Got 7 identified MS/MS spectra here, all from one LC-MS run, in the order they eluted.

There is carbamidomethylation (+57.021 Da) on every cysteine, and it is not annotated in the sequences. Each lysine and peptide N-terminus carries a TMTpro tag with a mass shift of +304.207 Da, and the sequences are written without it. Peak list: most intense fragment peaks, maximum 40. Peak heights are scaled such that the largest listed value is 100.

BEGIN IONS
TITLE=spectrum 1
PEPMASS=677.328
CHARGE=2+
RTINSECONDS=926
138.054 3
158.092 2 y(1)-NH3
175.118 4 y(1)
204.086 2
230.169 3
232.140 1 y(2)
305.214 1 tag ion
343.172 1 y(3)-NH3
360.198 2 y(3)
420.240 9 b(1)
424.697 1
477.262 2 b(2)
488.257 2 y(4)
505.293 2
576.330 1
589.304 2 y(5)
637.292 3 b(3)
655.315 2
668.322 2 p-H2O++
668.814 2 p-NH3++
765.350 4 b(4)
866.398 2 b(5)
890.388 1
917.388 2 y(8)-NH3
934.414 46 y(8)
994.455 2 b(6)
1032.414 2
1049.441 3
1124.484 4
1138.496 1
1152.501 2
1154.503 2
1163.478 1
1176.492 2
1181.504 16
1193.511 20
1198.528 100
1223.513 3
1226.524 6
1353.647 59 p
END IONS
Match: DGCQTQQGR
Reliability: 99%
Other possibilities: none

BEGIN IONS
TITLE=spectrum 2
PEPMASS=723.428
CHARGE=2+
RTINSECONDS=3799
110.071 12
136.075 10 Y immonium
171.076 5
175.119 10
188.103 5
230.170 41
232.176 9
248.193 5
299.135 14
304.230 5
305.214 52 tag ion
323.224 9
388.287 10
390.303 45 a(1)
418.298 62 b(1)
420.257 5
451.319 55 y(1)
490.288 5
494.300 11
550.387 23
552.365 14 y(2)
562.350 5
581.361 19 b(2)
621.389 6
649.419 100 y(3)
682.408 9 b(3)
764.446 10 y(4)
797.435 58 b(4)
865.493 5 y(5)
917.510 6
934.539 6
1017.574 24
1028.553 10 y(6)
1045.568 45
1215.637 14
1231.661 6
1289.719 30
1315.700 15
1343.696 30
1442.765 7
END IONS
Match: IYTDPTK
Reliability: 99%
Other possibilities: none

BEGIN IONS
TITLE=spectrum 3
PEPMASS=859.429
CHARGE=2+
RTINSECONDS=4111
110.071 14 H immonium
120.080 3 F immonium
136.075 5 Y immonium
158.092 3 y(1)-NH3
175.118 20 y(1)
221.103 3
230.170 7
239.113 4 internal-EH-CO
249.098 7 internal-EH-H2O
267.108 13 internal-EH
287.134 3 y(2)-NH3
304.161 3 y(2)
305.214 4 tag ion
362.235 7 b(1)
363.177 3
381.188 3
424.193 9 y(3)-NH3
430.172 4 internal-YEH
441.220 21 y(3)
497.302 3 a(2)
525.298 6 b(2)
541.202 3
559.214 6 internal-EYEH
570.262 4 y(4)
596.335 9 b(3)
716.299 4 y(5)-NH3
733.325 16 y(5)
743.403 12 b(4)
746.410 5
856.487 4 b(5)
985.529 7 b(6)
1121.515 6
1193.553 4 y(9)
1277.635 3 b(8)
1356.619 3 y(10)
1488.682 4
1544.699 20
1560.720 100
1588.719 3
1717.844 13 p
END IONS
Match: GYAFIEYEHER
Reliability: 99%
Other possibilities: none

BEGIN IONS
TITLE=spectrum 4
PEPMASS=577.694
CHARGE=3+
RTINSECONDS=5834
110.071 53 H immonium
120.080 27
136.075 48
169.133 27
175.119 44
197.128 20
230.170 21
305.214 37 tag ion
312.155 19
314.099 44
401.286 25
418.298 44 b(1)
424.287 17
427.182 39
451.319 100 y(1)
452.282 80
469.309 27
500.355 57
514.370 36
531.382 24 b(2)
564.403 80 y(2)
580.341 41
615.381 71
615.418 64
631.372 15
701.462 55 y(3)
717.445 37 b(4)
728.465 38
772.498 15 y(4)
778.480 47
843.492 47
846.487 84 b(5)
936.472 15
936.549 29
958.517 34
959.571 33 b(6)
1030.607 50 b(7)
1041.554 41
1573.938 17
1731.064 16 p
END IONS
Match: LIGEELAHLK
Reliability: 99%
Other possibilities: none

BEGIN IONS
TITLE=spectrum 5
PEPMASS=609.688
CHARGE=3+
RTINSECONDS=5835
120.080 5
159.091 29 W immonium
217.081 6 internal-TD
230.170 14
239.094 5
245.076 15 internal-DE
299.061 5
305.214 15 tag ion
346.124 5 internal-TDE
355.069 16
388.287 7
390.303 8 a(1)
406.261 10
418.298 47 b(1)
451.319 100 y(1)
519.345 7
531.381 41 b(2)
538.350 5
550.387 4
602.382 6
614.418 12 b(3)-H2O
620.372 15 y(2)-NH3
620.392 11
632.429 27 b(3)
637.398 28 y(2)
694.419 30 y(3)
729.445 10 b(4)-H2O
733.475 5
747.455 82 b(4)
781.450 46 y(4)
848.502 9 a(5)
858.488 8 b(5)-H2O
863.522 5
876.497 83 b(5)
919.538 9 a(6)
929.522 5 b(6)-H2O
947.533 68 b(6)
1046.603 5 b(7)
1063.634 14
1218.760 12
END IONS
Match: ILTDEAVSGWK
Reliability: 99%
Other possibilities: none

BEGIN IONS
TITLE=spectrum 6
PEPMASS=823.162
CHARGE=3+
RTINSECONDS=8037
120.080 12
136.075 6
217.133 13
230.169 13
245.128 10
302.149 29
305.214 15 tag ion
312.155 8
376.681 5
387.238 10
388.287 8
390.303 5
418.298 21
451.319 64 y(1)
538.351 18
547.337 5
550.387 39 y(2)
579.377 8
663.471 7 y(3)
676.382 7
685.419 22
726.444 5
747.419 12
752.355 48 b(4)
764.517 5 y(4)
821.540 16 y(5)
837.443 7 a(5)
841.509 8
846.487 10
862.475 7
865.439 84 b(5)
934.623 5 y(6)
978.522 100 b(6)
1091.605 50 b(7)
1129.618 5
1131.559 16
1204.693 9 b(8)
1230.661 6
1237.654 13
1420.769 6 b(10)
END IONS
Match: CTADILLLDTLLGTLVK
Reliability: 99%
Other possibilities: none

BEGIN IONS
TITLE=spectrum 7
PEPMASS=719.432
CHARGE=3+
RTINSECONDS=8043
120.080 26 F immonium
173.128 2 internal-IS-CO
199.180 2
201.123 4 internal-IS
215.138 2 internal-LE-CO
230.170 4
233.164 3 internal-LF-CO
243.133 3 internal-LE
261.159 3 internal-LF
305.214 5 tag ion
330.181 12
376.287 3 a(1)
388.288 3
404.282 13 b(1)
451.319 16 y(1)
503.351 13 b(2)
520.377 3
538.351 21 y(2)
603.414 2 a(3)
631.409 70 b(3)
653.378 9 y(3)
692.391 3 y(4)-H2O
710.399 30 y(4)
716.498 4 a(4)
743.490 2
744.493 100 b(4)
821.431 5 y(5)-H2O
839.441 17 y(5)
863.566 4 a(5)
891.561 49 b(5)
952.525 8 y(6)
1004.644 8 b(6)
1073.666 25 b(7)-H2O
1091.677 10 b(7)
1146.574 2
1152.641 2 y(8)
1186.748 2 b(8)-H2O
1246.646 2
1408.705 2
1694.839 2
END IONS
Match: VVQLFISLLEGDSK
Reliability: 99%
Other possibilities: none

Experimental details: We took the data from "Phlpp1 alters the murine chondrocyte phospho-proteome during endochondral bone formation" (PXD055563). The sample originates from Mus musculus. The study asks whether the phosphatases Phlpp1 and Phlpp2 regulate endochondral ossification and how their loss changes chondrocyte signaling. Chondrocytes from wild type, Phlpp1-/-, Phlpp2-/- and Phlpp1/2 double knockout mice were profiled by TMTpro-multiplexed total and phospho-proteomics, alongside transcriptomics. Sample conditions: material: chondrocytes; extract: total protein (unenriched); fraction: 10. The proteins had been digested by trypsin. MS instrument: Orbitrap Fusion Lumos.